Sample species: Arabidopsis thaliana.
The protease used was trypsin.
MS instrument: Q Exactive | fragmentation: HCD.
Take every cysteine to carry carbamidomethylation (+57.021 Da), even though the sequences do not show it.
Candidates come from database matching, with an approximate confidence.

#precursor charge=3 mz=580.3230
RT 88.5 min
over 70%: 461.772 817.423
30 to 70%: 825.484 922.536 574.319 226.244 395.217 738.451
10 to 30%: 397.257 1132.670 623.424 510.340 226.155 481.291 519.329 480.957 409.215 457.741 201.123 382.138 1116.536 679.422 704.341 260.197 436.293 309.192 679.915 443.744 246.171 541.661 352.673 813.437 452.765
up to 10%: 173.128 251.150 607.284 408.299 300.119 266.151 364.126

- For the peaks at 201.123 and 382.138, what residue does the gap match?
  It works out to 181.015, which fits threonine (T) with phosphorylation (residue mass 181.014).

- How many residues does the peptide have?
  Number of residues: 15.

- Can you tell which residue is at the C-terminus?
  Lysine, i.e. K.

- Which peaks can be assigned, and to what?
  {"a(2)": 173.128, "b(2)": 201.123, "internal PK": 226.155, "internal LH": 251.150, "y(2)": 260.197, "internal PSD": 300.119, "b(6)++": 352.673, "b(3)-H2O": 364.126, "b(3)": 382.138, "y(3)": 397.257, "b(7)++": 409.215, "internal PKPL": 436.293, "y(8)-H2O++": 452.765, "b(8)++": 457.741, "y(8)++": 461.772, "y(4)": 510.340, "p-H2O+++": 574.319, "b(5)": 607.284, "y(5)": 623.424, "b(6)": 704.341, "y(6)": 738.451, "y(14)++": 813.437, "b(7)": 817.423, "y(7)": 825.484, "y(8)": 922.536, "b(10)": 1116.536, "y(10)": 1132.670}

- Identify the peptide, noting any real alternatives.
  LST[Phospho]PKPLPSDLLHLK
Chance of being right: 85%
Other possibilities: LS[Phospho]TPKPLPSDLLHLK, probability 10%
Same sequence; the site is what is uncertain.

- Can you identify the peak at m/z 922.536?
  The peak at m/z 922.536 comes from y(8), that is, the last 8 residues (PSDLLHLK), charge 1+.

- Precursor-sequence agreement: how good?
  With a calculated m/z of 580.3216, the error comes to +2.4 ppm.

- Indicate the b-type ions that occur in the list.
  b2, b3, b5, b6, b7, b8 and b10.